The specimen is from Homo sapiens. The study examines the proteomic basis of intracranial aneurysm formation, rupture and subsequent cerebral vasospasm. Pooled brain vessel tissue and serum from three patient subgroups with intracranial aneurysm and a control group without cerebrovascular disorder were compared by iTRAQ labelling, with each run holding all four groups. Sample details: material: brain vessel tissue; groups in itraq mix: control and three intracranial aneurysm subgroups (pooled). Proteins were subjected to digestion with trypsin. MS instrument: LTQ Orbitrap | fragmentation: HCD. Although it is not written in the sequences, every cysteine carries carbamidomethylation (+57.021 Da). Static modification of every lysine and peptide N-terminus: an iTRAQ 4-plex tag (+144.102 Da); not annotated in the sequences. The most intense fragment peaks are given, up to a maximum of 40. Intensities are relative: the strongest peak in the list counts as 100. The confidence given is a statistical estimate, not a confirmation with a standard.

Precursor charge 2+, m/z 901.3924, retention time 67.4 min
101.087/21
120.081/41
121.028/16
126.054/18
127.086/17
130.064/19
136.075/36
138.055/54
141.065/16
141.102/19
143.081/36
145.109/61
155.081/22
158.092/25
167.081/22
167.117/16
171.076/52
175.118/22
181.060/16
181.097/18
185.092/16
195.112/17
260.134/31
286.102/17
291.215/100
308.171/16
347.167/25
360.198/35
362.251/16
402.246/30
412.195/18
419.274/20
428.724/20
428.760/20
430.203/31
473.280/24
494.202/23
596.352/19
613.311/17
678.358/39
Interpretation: DSM[Oxidation]IWDCTCIGAGR, 0.90
Formula: C70[13C]3H116N21[15N]O25S3; Error: -0.7 ppm; Matched intensity: 26%; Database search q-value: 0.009; Species: Homo sapiens
Fragment assignments:
  145.109 intact tag
  158.092 y1-17
  175.118 y1
  260.134 b1
  347.167 b2
  360.198 y4
  430.203 b3-64
  473.280 y5
  494.202 b3